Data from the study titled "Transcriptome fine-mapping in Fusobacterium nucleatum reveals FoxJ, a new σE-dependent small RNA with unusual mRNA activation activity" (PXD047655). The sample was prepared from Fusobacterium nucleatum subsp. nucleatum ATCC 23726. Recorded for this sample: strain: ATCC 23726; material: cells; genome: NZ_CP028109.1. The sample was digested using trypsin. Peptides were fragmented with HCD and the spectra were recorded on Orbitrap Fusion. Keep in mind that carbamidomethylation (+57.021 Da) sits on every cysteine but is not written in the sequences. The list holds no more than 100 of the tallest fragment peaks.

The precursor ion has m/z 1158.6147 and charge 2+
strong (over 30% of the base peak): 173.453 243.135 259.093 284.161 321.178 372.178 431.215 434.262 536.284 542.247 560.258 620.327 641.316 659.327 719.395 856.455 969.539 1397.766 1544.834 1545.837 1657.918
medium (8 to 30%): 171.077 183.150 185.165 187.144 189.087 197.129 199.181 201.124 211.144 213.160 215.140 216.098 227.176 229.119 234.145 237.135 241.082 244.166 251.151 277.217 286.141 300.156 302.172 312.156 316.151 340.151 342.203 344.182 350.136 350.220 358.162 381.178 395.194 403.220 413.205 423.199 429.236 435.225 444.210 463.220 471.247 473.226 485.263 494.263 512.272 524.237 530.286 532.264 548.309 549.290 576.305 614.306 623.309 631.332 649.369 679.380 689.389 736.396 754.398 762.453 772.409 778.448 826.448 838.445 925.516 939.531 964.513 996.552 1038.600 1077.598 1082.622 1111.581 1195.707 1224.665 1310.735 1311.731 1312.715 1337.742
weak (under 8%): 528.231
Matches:
- STLEEVIFSDLIIHVADISSK - 0.90
Molecular formula: C104H170N24O35; Calculated monoisotopic mass: 2315.2260 Da; Backbone bonds with an ion: 18 of 20; Protein match: GTPase HflX (hflX, D5RDR1); Protein positions: 442-462; Taxon: Fusobacterium nucleatum
Ions assigned: 171.077 = b2-H2O | 185.165 = internal VI-CO | 187.144 = internal TL-CO | 189.087 = b2 | 197.129 = internal TL-H2O | 199.181 = internal LI-CO | 201.124 = internal IS | 213.160 = internal VI | 215.140 = internal TL | 227.176 = internal LI | 229.119 = internal EV | 234.145 = y2 | 237.135 = internal HV | 241.082 = internal EE-H2O | 243.135 = internal LE | 251.151 = internal IH | 259.093 = internal EE | 284.161 = b3-H2O | 286.141 = internal VAD | 300.156 = internal ADI | 302.172 = b3 | 316.151 = internal SDL | 321.178 = y3 | 340.151 = internal EEV-H2O | 342.203 = internal EVI | 344.182 = internal TLE | 350.136 = internal FSD | 350.220 = internal IHV | 358.162 = internal EEV | 372.178 = internal LEE | 403.220 = a4 | 413.205 = b4-H2O | 423.199 = internal HVAD | 429.236 = internal SDLI | 431.215 = b4 | 434.262 = y4 | 463.220 = internal IFSD | 471.247 = internal LEEV | 473.226 = internal TLEE | 532.264 = y5-NH3 | 542.247 = b5-H2O | 549.290 = y5 | 560.258 = b5 | 620.327 = y6 | 631.332 = a6 | 641.316 = b6-H2O | 659.327 = b6 | 719.395 = y7 | 754.398 = b7-H2O | 772.409 = b7 | 838.445 = y8-H2O | 856.455 = y8 | 969.539 = y9 | 1082.622 = y10 | 1195.707 = y11 | 1310.735 = y12 | 1311.731 = y12 isotope | 1397.766 = y13 | 1544.834 = y14 | 1545.837 = y14 isotope | 1657.918 = y15